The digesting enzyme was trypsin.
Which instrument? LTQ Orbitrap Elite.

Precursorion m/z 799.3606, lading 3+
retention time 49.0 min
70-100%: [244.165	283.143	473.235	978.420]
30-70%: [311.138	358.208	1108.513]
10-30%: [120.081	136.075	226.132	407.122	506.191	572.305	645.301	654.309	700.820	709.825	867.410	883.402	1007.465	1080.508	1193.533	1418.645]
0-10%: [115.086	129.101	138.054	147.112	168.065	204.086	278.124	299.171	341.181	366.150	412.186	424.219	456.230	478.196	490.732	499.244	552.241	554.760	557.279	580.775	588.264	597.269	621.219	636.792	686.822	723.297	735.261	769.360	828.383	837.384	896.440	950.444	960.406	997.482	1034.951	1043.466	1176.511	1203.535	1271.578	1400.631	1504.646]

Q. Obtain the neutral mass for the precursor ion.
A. Computed: 2395.060 Da. Method: (m/z − 1.00728) × 3.

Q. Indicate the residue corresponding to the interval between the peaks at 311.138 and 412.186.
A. The interval measures 101.048 and matches threonine (T), residue mass 101.048.

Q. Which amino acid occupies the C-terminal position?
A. The residue is lysine (K).

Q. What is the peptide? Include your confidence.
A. FYTGGNARPDNPQPGTC(+47.98)VDNPK
Conf.: 90%
Lower-ranked matches: n/a

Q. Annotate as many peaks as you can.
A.
ion	m/z
imm(F)	120.081
y1-H2O	129.101
imm(Y)	136.075
y1	147.112
y2	244.165
a2	283.143
b2	311.138
y3-NH3	341.181
y3	358.208
internal PGTC(+47.98)	407.122
b3	412.186
y4	473.235
internal PGTC(+47.98)V	506.191
internal PDNPQ	552.241
y5	572.305
b11-H2O 2+	588.264
b11 2+	597.269
internal PGTC(+47.98)VD	621.219
b12-H2O 2+	636.792
b13-H2O 2+	700.820
b13 2+	709.825
y6	723.297
b16-H2O 2+	828.383
b16 2+	837.384
b8	867.410
y9-H2O	960.406
y9	978.420
y20-NH3 2+	1034.951
y20 2+	1043.466
b11-NH3	1176.511
b11	1193.533
y11	1203.535
b13-H2O	1400.631
b13	1418.645

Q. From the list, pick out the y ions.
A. y1, y2, y3, y4, y5, y6, y9, y11 and y20.

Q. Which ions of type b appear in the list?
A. b2, b3, b8, b11, b13 and b16.